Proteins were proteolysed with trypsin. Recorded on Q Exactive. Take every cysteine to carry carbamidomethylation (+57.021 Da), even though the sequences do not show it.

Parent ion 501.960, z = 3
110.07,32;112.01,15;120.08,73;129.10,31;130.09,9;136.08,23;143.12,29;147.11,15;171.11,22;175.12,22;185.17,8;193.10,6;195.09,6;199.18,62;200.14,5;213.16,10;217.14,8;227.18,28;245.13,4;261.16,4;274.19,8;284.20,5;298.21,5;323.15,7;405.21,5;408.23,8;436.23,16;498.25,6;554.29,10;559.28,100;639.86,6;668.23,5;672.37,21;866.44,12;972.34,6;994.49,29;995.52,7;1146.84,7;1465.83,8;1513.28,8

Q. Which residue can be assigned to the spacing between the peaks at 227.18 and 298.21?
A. The gap comes to 71.03. The residue that fits is alanine (A), residue mass 71.04.

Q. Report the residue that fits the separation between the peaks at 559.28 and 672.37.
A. It works out to 113.09, which fits leucine or isoleucine (L/I) (residue mass 113.08).

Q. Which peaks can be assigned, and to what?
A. 559.28 [y5+] | 199.18 [a2+] | 110.07 [imm. H] | 143.12 [internal AV-CO] | 994.49 [y10+] | 227.18 [b2+] | 175.12 [y1+] | 171.11 [internal AV] | 672.37 [y6+] | 866.44 [y8+] | 213.16 [internal VL] | 554.29 [y11++] | 185.17 [internal VL-CO] | 323.15 [internal GAGH] | 195.09 [internal GH] | 284.20 [internal IAV] | 405.21 [y3+] | 298.21 [b3+]

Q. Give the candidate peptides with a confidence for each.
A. IIAVLGAGHLPGTER
Estimated probability: 0.99

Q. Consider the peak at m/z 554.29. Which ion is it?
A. m/z 554.29 is due to y11++, that is, the last 11 residues (LGAGHLPGTER), charge 2+.

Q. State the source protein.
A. TraB (TPE_1029, S5ZTQ8, Treponema pedis), residues 213 to 227.